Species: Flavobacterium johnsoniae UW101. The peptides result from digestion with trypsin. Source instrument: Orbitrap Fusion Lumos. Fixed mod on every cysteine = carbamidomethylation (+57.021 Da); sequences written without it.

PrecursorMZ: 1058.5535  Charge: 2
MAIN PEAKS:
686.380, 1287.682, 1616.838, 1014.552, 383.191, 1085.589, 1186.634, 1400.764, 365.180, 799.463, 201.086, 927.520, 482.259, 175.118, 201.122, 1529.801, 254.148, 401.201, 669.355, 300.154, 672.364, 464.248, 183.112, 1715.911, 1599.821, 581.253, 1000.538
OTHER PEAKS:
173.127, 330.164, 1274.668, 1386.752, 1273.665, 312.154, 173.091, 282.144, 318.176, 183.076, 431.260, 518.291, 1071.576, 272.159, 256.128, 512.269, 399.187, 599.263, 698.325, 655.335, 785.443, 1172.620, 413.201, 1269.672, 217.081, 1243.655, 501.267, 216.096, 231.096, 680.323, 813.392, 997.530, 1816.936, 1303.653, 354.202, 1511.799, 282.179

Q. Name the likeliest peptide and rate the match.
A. EAVTVSELTTASQLPASLE(me)R (high)

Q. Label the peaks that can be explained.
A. {"y1": 175.118, "y2": 318.176, "y3": 431.260, "y4": 518.291, "y6": 686.380, "y7": 799.463, "y8": 927.520, "y9": 1014.552, "y10": 1085.589, "y11": 1186.634, "y12": 1287.682, "y13": 1400.764, "y14": 1529.801, "y15": 1616.838, "y16": 1715.911, "b2": 201.086, "b3": 300.154, "b4": 401.201, "y4-NH3": 501.267, "y6-NH3": 669.355, "y9-NH3": 997.530, "y12-H2O": 1269.672, "y14-H2O": 1511.799, "y15-NH3": 1599.821, "b2-H2O": 183.076, "b3-H2O": 282.144, "b4-H2O": 383.191, "b5-H2O": 482.259, "b7-H2O": 698.325, "a2": 173.091, "a3": 272.159, "internal VT-CO": 173.127, "internal VT-H2O": 183.112, "internal VT": 201.122, "internal SQ": 216.096, "internal SE": 217.081, "internal PAS": 256.128, "internal LPA": 282.179, "internal SEL-H2O": 312.154, "internal SEL": 330.164, "internal PASLE(me)": 512.269}

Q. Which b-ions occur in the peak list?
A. b2, b3 and b4.

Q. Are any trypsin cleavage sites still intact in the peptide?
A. No site was missed.

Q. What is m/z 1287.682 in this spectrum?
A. m/z 1287.682 = y12; the last 12 residues (TTASQLPASLER), charge 1+.

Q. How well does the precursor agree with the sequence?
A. We calculate m/z 1058.5602, so the error is -6.4 ppm.